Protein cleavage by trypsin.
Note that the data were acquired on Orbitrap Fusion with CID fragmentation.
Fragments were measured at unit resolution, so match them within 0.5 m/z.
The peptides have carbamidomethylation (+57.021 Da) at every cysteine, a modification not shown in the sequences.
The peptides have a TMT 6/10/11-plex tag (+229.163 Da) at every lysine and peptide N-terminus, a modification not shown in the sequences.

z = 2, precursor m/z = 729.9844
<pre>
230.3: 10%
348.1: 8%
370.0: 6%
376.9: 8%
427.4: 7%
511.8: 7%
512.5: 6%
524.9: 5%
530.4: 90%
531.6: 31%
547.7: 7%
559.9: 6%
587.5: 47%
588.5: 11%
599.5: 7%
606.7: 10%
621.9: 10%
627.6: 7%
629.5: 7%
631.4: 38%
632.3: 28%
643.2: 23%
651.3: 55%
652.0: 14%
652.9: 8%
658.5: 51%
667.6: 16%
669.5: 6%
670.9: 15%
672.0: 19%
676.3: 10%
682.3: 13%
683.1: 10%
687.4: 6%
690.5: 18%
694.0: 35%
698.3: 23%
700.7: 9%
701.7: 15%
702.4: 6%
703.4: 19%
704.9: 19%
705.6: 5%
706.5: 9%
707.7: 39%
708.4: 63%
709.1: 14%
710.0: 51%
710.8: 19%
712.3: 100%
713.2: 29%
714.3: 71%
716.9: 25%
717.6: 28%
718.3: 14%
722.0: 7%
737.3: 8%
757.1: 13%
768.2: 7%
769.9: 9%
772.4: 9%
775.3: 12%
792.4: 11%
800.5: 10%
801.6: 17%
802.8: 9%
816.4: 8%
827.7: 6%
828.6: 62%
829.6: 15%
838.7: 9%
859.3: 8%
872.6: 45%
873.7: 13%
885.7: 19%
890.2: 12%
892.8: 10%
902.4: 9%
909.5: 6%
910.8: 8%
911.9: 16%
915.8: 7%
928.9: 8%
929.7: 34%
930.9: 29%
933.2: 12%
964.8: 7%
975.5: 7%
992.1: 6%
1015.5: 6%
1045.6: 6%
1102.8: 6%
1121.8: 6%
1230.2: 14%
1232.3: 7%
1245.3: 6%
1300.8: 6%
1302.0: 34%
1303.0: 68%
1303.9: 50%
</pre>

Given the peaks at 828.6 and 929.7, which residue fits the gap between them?
The gap equals 101.1 and corresponds to threonine (T), which has a residue mass of 101.0.

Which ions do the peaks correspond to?
  530.4 y3
  531.6 y3 13C
  587.5 b1
  588.5 b1 13C
  631.4 y4
  658.5 b2
  801.6 y6
  802.8 y6 13C
  828.6 b4
  829.6 b4 13C
  872.6 y7
  873.7 y7 13C
  929.7 b5

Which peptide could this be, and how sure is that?
1. KAAVTPGK | high

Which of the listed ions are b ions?
b1, b2, b4 and b5.